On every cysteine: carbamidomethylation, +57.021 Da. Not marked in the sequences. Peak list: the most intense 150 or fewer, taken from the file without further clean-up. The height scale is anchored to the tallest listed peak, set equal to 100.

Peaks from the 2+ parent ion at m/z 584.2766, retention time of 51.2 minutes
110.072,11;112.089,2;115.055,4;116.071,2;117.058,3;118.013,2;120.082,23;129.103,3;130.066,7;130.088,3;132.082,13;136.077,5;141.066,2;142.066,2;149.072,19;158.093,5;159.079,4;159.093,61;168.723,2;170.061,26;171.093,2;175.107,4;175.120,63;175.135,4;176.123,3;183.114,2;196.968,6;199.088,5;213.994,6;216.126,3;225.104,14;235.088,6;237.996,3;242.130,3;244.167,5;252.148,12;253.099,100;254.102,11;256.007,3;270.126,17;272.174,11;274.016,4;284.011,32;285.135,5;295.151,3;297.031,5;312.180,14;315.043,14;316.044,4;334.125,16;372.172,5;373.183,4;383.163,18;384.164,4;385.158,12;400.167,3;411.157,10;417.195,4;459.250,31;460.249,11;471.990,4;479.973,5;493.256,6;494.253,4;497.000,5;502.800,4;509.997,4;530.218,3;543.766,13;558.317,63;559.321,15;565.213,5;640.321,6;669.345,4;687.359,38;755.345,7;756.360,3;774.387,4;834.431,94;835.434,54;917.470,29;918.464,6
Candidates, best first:
- WM(ox)FEVFHR	99%
Mods: oxidation on M2
Calculated monoisotopic mass: 1166.5331 Da
Protein match: Ectonucleoside triphosphate diphosphohydrolase 4 (ENTPD4, Q9Y227)
Order taken from the database: W1-M2
Identified fragments: 834.431 is y6; 175.120 is y1; 558.317 is y4; 159.093 is immonium W; 835.434 is y6 iso1; 687.359 is y5; 459.250 is y3; 917.470 is y7-CH4SO; 120.082 is immonium F; 270.126 is b2-CH4SO; 334.125 is b2; 559.321 is y4 iso1; 312.180 is y2; 460.249 is y3 iso1; 110.072 is immonium H; 285.135 is FH internal; 158.093 is y1-NH3; 669.345 is y5-H2O; 417.195 is b3-CH4SO; 295.151 is y2-NH3; 176.123 is y1 iso1; 112.089 is immonium R-NH3

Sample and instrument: The sample material stems from Homo sapiens. These are HCD spectra.